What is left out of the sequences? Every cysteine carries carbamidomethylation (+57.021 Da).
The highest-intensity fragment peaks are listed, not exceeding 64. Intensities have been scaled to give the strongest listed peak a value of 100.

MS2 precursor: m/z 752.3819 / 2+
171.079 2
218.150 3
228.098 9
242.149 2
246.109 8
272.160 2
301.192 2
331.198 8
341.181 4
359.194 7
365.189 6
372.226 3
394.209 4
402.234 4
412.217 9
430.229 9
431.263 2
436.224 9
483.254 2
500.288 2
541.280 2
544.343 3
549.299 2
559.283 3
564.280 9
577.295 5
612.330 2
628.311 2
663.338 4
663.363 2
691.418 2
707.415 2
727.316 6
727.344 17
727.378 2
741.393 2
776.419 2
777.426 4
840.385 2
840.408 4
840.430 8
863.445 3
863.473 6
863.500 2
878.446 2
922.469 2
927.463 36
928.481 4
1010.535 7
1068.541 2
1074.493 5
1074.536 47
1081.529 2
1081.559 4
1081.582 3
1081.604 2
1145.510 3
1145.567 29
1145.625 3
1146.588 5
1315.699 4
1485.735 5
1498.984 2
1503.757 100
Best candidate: STGLAFSLYQAM[+15.9949]AK
Estimated confidence: 0.99
Modifications: oxidation on M12 | Precursor mass error: +3.5 ppm | Bond coverage: 10 of 13 | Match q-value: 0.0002 | Protein: Serpin H1 (Serpinh1, P19324) | Organism: Mus musculus | Stretches of unproven order: S1-G3, A13-K14
Peak assignments: b2-H2O = 171.079 | y2 = 218.150 | b3-H2O = 228.098 | GLA internal = 242.149 | b3 = 246.109 | TGL internal = 272.160 | a4 = 331.198 | b4-H2O = 341.181 | b4 = 359.194 | y3 = 365.189 | y4-CH4SO = 372.226 | a5 = 402.234 | b5-H2O = 412.217 | b5 = 430.229 | y4 = 436.224 | b6-H2O = 559.283 | y5 = 564.280 | b6 = 577.295 | y6 = 727.344 | b8 = 777.426 | y7 = 840.430 | b9-H2O = 922.469 | y8 = 927.463 | y9-CH4SO = 1010.535 | b10 = 1068.541 | y9 = 1074.536 | y10 = 1145.567 | p = 1503.757

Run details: Species sampled: Mus musculus. The sample: strain: C57BL/6J; material: periodontal ligament, distal side (tension); treatment: orthodontic tooth movement (Ni-Ti coil spring, 25 gf); time: 14 days. The proteins had been digested by trypsin. Instrument = TripleTOF 5600.